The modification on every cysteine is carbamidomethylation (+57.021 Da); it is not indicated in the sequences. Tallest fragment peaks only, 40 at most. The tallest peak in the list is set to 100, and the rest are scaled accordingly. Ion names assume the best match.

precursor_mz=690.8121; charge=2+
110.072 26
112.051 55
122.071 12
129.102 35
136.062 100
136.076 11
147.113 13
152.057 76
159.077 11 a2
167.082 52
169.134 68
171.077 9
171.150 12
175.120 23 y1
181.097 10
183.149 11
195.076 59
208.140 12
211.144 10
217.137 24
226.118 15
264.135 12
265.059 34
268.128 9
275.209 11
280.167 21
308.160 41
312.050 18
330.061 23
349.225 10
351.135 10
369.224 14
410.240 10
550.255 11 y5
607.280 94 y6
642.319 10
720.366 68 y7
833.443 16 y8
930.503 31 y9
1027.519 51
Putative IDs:
1. DAPS(ph)PIIGSSNSR, probability 0.99
Modifications: phosphorylation on S4
Chemical formula: C53H90N17O24P
Error: +1.0 ppm
Matched intensity: 22%
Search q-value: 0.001
Protein match: AMP-activated protein kinase glycogen-binding domain-containing protein (NCU06247, Q7SBR0)
Residues: 1041-1053

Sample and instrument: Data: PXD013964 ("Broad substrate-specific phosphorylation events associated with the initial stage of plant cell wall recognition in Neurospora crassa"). Taxon: Neurospora crassa. Enzymatic digestion was performed using trypsin. MS/MS acquired on Q Exactive.